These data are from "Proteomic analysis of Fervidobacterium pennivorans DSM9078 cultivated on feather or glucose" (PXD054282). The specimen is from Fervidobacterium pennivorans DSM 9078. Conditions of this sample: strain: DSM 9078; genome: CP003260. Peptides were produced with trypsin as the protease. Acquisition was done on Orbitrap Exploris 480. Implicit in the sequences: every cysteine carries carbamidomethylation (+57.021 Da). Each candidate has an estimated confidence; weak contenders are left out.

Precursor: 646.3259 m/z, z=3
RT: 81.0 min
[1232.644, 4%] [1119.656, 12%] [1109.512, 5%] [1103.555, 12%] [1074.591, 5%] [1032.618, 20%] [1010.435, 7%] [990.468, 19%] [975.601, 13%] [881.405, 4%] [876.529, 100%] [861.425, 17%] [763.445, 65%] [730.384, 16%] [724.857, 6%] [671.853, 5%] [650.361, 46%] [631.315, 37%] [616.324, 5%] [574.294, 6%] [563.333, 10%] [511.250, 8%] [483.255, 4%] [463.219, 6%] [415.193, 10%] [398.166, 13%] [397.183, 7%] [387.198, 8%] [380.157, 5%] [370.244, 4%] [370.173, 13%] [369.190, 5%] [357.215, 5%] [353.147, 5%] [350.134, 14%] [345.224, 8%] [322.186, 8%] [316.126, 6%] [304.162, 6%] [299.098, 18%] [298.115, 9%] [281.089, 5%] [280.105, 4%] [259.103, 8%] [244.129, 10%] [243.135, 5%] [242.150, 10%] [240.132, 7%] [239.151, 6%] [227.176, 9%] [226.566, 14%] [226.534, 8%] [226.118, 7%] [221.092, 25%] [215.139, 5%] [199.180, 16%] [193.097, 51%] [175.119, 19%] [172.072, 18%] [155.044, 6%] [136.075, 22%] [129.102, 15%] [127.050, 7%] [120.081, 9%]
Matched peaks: y1 = 175.119 | y2 = 304.162 | y7 = 881.405 | y8 = 1010.435 | y9 = 1109.512 | y12 2+ = 724.857 | b2 = 227.176 | a2 = 199.180 | immonium F = 120.081
Possible sequences:
  ILFDPNKVEFDISDER: 0.90
Mods: none
Molecular formula: C87H133N21O29
Intensity explained: 10%
Backbone bonds with an ion: 7 of 15
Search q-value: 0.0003
Organism: Fervidobacterium pennivorans
Neutral mass: 1935.956 Da
Order not shown by the fragments: F3-D4, P5-K7, F10-D14
Probably mixed in: GNSGVILSQIFR/2 at m/z 645.86, with b2 = 172.072 | b3 = 259.103 | b4 = 316.126 | y2 = 322.186 | b5 = 415.193 | y4 = 563.333 | y5 = 650.361 | y6 = 763.445 | y7 = 876.529 | y8 = 975.601 | y9 = 1032.618 | y10 = 1119.656